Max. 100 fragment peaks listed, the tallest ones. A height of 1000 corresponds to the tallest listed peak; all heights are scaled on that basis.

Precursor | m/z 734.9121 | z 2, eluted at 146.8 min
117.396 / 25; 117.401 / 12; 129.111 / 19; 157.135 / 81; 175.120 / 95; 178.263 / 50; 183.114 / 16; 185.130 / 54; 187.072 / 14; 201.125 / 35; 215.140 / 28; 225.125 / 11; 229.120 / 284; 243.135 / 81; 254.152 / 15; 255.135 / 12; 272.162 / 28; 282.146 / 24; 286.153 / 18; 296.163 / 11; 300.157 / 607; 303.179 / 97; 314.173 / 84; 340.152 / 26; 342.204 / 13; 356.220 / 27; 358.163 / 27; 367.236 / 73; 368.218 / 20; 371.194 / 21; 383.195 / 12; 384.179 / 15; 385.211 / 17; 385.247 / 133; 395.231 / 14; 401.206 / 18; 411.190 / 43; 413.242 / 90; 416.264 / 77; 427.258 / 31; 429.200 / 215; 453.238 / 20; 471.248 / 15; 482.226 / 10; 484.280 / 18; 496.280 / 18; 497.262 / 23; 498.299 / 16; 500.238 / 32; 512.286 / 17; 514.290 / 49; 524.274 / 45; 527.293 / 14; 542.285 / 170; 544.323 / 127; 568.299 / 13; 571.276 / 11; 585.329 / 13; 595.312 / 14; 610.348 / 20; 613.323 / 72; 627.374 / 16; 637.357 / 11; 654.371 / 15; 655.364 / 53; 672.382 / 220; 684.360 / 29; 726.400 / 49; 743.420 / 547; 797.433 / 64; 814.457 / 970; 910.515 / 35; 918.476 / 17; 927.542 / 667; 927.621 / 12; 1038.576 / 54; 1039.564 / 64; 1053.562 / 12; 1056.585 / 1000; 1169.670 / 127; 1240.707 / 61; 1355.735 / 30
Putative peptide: LDAIEIAAQQLQR (99%)
Modifications: none; Monoisotopic mass: 1467.8045 Da; Matched intensity: 88%; Bond coverage: 12 of 12; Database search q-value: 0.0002; Source protein: Sugar ABC transporter, substrate-binding protein (RHE_PB00139, Q2K264); Residues: 46-58; Protein's organism: Rhizobium etli; Precursor neutral mass: 1467.810 Da; Order taken from the database: none
Explained peaks: 157.135 = AI-CO internal, 175.120 = y1+, 185.130 = AI internal, 187.072 = DA internal, 201.125 = a2+, 215.140 = IE-CO internal, 225.125 = IE-H2O internal, 229.120 = b2+, 243.135 = IE internal, 272.162 = a3+, 282.146 = b3-H2O+, 286.153 = y2-NH3+, 296.163 = AIE-H2O internal, 300.157 = b3+, 303.179 = y2+, 314.173 = AIE internal, 356.220 = IEI internal, 385.211 = EIAA internal, 385.247 = a4+, 395.231 = b4-H2O+, 413.242 = b4+, 416.264 = y3+, 427.258 = AIEI internal, 429.200 = DAIE internal, 514.290 = a5+, 524.274 = b5-H2O+, 527.293 = y4-NH3+, 542.285 = b5+, 544.323 = y4+, 627.374 = a6+, 637.357 = b6-H2O+, 655.364 = b6+, 672.382 = y5+, 743.420 = y6+, 814.457 = y7+, 910.515 = y8-NH3+, 927.542 = y8+, 1038.576 = y9-H2O+, 1039.564 = y9-NH3+, 1053.562 = b10+, 1056.585 = y9+, 1169.670 = y10+, 1240.707 = y11+, 1355.735 = y12+

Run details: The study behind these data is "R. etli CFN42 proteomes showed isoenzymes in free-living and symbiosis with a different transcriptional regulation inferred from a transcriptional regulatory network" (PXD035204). The material is from Rhizobium etli CFN 42. Experimental condition: strain: CFN42; material: bacteroids from root nodules; setting: symbiosis with Phaseolus vulgaris; time: 18 days post-inoculation. Enzymatic digestion was performed using trypsin. Peptides were fragmented with HCD and the spectra were recorded on LTQ.